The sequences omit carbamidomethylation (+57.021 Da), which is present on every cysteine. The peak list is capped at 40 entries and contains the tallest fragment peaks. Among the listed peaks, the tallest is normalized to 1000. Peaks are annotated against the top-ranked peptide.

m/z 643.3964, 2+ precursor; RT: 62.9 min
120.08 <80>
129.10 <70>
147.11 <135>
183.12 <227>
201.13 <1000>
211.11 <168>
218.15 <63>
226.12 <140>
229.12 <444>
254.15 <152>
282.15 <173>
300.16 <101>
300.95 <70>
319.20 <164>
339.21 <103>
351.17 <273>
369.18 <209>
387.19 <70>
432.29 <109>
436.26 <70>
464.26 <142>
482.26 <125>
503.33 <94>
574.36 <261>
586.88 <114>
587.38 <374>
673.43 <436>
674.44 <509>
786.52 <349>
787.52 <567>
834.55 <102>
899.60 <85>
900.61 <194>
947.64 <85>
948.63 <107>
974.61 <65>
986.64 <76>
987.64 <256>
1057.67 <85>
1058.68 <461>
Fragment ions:
mz,ion
147.11,y1
218.15,y2
319.20,y3
432.29,y4
503.33,y5
574.36,y6
673.43,y7
786.52,y8
899.60,y9
986.64,y10
1057.67,y11
229.12,b2
300.16,b3
387.19,b4
129.10,y1-H2O
211.11,b2-H2O
282.15,b3-H2O
369.18,b4-H2O
482.26,b5-H2O
201.13,a2
Proposed peptides:
  EVASLIVAALTAK 99%
Modified residues: none | Cleavages seen: 11 of 12 | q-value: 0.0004 | From protein: Serine hydroxymethyltransferase (glyA, A0AAW8R6U3) | Taxon: Carnobacterium divergens

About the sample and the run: Sample conditions: material: bacterial cells; medium: meat simulation medium; time: exponential growth phase. Digestion enzyme: trypsin. Spectra were acquired by HCD fragmentation; the instrument was Q Exactive HF-X.